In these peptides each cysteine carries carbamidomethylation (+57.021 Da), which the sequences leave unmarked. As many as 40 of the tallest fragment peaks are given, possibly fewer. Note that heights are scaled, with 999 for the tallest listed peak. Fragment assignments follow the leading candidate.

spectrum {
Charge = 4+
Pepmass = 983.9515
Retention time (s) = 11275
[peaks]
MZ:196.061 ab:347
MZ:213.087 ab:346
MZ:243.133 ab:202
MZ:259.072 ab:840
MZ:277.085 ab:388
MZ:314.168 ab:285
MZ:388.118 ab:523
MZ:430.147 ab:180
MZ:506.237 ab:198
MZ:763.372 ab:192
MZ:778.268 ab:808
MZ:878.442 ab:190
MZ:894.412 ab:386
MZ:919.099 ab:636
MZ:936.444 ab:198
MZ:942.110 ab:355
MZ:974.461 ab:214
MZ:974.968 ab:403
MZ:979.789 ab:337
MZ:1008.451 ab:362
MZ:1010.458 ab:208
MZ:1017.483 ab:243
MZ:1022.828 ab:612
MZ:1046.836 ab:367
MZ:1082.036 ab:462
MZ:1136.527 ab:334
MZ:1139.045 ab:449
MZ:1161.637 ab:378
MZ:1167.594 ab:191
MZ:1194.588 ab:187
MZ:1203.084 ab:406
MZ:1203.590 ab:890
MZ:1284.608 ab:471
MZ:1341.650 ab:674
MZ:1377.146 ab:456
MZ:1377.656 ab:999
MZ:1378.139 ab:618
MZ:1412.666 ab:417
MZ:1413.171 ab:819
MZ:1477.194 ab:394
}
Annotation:
b2-CH4SO	213.087
int. LE	243.133
b2-H2O	259.072
b2	277.085
int. ALE	314.168
b3-H2O	388.118
y4	506.237
y6	763.372
b6-H2O	778.268
y7	894.412
y24(3+)	942.110
y16(2+)	974.461
y16(2+) isotope	974.968
y8	1008.451
y26(3+)	1022.828
y9	1136.527
y19(2+)	1139.045
y20(2+)	1203.084
y20(2+) isotope	1203.590
y21(2+)	1284.608
y22(2+)	1341.650
y23(2+)	1377.146
y23(2+) isotope	1377.656
y24(2+)	1412.666
y24(2+) isotope	1413.171
y25(2+)	1477.194
Putative IDs:
1. EM[Oxidation]EENFALEAANYQDTIGRLQDEIQNMKEEMAR - 0.90
PTMs: oxidation on M2
Formula: C163H258N46O61S3
Backbone bonds with an ion: 15 of 32
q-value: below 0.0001
Order not fixed by the main ion series: E1-M2, E3-A7, D15-I17, G18-I24, K28-E29, E30-R33

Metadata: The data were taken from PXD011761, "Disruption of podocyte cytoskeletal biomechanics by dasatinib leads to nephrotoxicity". Species sampled: Mus musculus. Conditions of this sample: strain: conditionally immortalized mouse podocyte line; material: differentiated podocytes (cultured cells); treatment: dasatinib; dose: 2 µM; time: 1 h treatment; extract: phosphotyrosine immunoprecipitation, in-gel trypsin digest. The proteins underwent trypsin digestion. Acquisition instrument: Q Exactive.